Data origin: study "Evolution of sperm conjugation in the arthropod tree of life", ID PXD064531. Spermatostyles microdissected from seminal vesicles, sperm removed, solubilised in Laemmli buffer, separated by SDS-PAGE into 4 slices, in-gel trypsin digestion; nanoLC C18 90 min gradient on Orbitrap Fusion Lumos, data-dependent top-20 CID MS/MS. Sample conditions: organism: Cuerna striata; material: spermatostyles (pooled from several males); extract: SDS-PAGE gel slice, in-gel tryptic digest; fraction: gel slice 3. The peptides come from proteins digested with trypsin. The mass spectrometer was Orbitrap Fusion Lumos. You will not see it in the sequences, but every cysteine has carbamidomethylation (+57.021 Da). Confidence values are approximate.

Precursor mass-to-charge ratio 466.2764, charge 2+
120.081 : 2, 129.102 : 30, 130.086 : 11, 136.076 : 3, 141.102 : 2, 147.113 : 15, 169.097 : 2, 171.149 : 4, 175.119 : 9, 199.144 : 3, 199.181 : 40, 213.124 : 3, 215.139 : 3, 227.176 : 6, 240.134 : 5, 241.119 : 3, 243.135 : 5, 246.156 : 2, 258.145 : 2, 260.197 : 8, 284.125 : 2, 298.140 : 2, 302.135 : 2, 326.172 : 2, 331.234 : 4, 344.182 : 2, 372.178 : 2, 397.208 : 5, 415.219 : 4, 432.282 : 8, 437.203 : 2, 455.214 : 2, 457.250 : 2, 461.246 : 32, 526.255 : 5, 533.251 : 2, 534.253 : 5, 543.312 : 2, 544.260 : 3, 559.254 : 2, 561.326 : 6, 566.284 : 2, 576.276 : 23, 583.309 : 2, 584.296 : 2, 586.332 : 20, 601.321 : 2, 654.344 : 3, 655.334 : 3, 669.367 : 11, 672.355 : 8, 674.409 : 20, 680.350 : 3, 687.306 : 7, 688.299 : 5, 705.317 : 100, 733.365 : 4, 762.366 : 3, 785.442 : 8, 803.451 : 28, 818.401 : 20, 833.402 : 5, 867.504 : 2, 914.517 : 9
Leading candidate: KELETALK
How sure: 99%
Modified residues: none
Molecular formula: C41H74N10O14
Monoisotopic mass: 930.5386 Da
Explained intensity: 34%
Protein: Multifunctional fusion protein (g.33760, A0A1B6GJ23)
Location: 53-60
Neutral mass: 930.538 Da
Order taken from the database: none
Matched peaks:
m/z 147.113: y1
m/z 260.197: y2
m/z 331.234: y3
m/z 432.282: y4
m/z 561.326: y5
m/z 674.409: y6
m/z 803.451: y7
m/z 258.145: b2
m/z 601.321: b5
m/z 672.355: b6
m/z 785.442: b7
m/z 129.102: y1-H2O
m/z 130.086: y1-NH3
m/z 543.312: y5-H2O
m/z 240.134: b2-H2O
m/z 241.119: b2-NH3
m/z 583.309: b5-H2O
m/z 584.296: b5-NH3
m/z 654.344: b6-H2O
m/z 655.334: b6-NH3
m/z 284.125: int(ETA-H2O)
m/z 302.135: int(ETA)
m/z 326.172: int(LET-H2O)
m/z 344.182: int(LET)
m/z 372.178: int(ELE)
m/z 415.219: int(LETA)